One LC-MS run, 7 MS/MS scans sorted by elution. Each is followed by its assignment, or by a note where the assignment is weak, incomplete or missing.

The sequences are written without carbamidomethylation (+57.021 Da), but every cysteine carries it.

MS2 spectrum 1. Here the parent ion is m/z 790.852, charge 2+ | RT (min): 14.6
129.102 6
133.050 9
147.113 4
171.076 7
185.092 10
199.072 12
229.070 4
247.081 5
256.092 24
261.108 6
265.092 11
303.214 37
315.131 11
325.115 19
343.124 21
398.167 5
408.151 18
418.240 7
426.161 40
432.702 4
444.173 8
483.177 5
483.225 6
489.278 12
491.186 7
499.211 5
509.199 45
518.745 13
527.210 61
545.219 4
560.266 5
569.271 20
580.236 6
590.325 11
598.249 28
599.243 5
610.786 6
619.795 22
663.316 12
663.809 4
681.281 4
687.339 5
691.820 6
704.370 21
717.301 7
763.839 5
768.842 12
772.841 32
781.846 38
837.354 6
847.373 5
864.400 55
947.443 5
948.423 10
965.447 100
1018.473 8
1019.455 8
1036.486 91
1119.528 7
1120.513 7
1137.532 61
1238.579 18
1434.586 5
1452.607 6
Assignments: 147.113 is y1 +K, 303.214 is y2 +R, 418.240 is y3 +D, 489.278 is y4 +A, 590.325 is y5 +T, 704.370 is y6 +N, 864.400 is y7 +C, 432.702 is y7++, 965.447 is y8 +T, 483.225 is y8++, 1036.486 is y9 +A, 518.745 is y9++, 1137.532 is y10 +T, 569.271 is y10++, 1238.579 is y11 +T, 619.795 is y11++, 663.316 is y12++ +S, 691.820 is y13++ +G, 199.072 is b2 +TD(-h2o), 256.092 is b3 +G, 343.124 is b4 +S, 444.173 is b5 +T, 545.219 is b6 +T, 717.301 is b8 +AT, 1434.586 is b14, 129.102 is y1-H2O, 687.339 is y6-NH3, 847.373 is y7-NH3, 947.443 is y8-H2O, 948.423 is y8-NH3, 1018.473 is y9-H2O, 1019.455 is y9-NH3, 1119.528 is y10-H2O, 1120.513 is y10-NH3, 560.266 is y10-H2O++, 610.786 is y11-H2O++, 325.115 is b4-H2O, 426.161 is b5-H2O, 527.210 is b6-H2O, 598.249 is b7-H2O, 171.076 is a2, 315.131 is a4, 781.846 is p-H2O++
Peptide candidates: {"TD(-h2o)GSTTATCNTADRK": "about even", "T(-h2o)DGSTTATCNTADRK": "about even"}

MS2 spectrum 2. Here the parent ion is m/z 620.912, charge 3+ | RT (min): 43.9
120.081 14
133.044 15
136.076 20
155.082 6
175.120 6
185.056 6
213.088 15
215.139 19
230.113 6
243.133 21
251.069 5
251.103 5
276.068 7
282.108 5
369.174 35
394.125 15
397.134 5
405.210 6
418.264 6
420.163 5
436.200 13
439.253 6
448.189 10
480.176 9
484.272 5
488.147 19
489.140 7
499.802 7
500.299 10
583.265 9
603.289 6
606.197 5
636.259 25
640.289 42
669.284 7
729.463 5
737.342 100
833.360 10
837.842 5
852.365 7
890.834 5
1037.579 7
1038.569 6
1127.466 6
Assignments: 175.120 is y1 +R, 436.200 is y3 +TC, 583.265 is y4 +F, 640.289 is y5 +G, 737.342 is y6 +P, 369.174 is y6++, 852.365 is y7 +D, 243.133 is b2 +IE, 636.259 is b5 +YDD, 215.139 is a2, 155.082 is internal-PG, 213.088 is internal-DP, 276.068 is internal-DC, 394.125 is internal-YDD, 488.147 is internal-DPDC, 120.081 is imm F, 133.044 is imm C(cam), 136.076 is imm Y
Peptide candidates: {"IEYDDPDCDPGFTCR picked at isotope +1": "almost certain"}

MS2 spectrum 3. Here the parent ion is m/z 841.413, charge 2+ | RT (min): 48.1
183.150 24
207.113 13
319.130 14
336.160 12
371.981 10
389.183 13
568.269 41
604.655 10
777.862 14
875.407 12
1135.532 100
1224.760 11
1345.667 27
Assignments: 875.407 is y7, 1135.532 is y9 +PY, 568.269 is y9++, 1345.667 is y11 +PI, 207.113 is a2
Peptide candidates: {"AYTPIPYNQNCALR picked at isotope +1": "about even"}

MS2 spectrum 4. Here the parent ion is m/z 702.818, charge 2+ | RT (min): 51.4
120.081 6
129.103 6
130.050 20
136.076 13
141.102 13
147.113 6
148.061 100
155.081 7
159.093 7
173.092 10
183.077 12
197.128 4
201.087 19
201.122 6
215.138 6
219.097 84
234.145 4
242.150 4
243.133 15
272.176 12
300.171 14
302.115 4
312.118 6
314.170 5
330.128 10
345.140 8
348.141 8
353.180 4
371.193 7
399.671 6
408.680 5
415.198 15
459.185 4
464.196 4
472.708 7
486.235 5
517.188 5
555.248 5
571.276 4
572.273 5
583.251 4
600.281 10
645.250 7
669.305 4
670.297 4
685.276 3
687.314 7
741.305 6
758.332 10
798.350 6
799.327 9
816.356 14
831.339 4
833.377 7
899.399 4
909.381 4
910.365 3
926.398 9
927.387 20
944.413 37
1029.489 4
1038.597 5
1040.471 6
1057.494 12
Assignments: 148.061 is y1 +E, 219.097 is y2 +A, 348.141 is y3 +E, 300.171 is b2 +LW, 415.198 is b3 +D, 486.235 is b4 +A, 600.281 is b5 +N, 687.314 is b6 +S, 816.356 is b7 +E, 944.413 is b8 +Q, 1057.494 is b9 +I, 130.050 is y1-H2O, 201.087 is y2-H2O, 330.128 is y3-H2O, 571.276 is y5-H2O, 583.251 is b5-NH3, 669.305 is b6-H2O, 798.350 is b7-H2O, 799.327 is b7-NH3, 926.398 is b8-H2O, 927.387 is b8-NH3, 1040.471 is b9-NH3, 272.176 is a2, 215.138 is internal-IE-CO, 242.150 is internal-QI, 243.133 is internal-IE, 302.115 is internal-WD, 314.170 is internal-IEA, 345.140 is internal-SEQ, 353.180 is internal-EQI-H2O, 371.193 is internal-EQI, 459.185 is internal-NSEQ, 159.093 is imm W
Peptide candidates: {"LWDANSEQIEAE": "almost certain"}

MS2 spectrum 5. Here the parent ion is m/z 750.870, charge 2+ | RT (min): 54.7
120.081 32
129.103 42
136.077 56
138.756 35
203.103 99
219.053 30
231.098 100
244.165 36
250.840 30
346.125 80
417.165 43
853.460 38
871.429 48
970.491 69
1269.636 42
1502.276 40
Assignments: 244.165 is y2 +PK, 871.429 is y7, 970.491 is y8 +V, 1269.636 is y11 +DAI, 231.098 is b2 +TE, 346.125 is b3 +D, 417.165 is b4 +A, 129.103 is y1-H2O, 203.103 is a2, 136.077 is imm Y
Peptide candidates: {"TEDAIVDVYSYPK picked at isotope +1": "almost certain"}

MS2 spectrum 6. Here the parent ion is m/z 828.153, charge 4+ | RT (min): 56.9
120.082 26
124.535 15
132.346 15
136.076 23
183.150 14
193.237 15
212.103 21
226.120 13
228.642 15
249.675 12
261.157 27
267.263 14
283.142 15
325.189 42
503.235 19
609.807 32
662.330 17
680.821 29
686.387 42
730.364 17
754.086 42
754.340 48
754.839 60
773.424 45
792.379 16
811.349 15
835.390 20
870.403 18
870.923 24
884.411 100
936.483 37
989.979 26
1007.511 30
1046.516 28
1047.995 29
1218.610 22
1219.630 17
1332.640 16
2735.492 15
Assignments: 261.157 is y2 +NK, 686.387 is y6, 773.424 is y7 +S, 936.483 is y8 +Y, 1007.511 is y9 +A, 1218.610 is y11 +PN, 609.807 is y11++, 1332.640 is y12 +N, 662.330 is b6, 680.821 is b13++, 754.340 is b14++ +M(ox), 503.235 is b14+++, 884.411 is b16++ +FI, 1046.516 is b19++ +PLN, 730.364 is b20+++ +P, 212.103 is internal-NP, 283.142 is internal-PNA, 325.189 is internal-PLN, 120.082 is imm F, 136.076 is imm Y, 754.839 is b14++ isotope
Peptide candidates: {"VPVHNN(deam)NRDGAGQM(ox)FIPLNPNAYSPNTLNK": "about even", "VPVHN(deam)NNRDGAGQM(ox)FIPLNPNAYSPNTLNK": "less likely", "VPVHNNN(deam)RDGAGQM(ox)FIPLNPNAYSPNTLNK": "less likely"}

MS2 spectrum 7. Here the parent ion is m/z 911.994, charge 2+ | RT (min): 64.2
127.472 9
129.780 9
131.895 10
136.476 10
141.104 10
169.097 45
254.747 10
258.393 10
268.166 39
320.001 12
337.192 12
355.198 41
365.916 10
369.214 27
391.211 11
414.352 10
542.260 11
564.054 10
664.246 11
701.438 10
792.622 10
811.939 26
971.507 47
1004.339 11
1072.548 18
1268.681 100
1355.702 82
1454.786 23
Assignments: 971.507 is y8, 1072.548 is y9 +T, 1268.681 is y11 +PV, 1355.702 is y12 +S, 1454.786 is y13 +V, 811.939 is y15++ +PA, 369.214 is b4, 141.104 is internal-PA-CO, 169.097 is internal-PA, 268.166 is internal-PAV, 355.198 is internal-PAVS
Peptide candidates: {"SLPAVSPVTPENLEEIK": "highly likely"}

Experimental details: The study covers Lathyrus oleraceus and Aspergillus oryzae RIB40. Sample conditions: material: aqueous extract of colonized pea; time: 7 days; medium: whole yellow pea (solid-state fermentation). Proteolytic enzyme: trypsin. The data come from Orbitrap Exploris 480.